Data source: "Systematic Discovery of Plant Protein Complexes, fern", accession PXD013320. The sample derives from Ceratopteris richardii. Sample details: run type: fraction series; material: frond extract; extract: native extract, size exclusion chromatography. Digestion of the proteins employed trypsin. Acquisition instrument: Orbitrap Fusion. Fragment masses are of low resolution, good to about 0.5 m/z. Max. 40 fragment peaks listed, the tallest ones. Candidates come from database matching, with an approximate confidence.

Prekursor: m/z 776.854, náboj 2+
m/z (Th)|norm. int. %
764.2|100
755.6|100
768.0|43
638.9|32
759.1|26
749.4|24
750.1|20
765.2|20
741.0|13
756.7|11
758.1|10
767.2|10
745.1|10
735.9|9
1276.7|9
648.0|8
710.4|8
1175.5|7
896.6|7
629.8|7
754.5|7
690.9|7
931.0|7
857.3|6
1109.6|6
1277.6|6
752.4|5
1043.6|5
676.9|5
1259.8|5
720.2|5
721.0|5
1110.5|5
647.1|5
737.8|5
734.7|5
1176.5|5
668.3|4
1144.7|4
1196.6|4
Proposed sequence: IYTGNFM(ox)TSLDM(ox)K
Estimated confidence: 99%
Could also be: none found
Molecular formula: C67H105N15O23S2
Calculated monoisotopic mass: 1551.6949 Da
Backbone bonds with an ion: 5 of 12
Protein match: 3,4-dihydroxy-2-butanone kinase (KP509_04G100300, A0A8T2UVN3)
Residues: 300-312
Protein's organism: Ceratopteris richardii
Order taken from the database: I1-Y2, G4-F6, T8-L10, D11-K13
Peak assignments:
  638.9 y11(2+)
  668.3 a6
  710.4 y6
  768.0 precursor-18(2+)
  857.3 y7
  1144.7 b10
  1175.5 y10
  1176.5 y10 M+1
  1276.7 y11
  1277.6 y11 M+1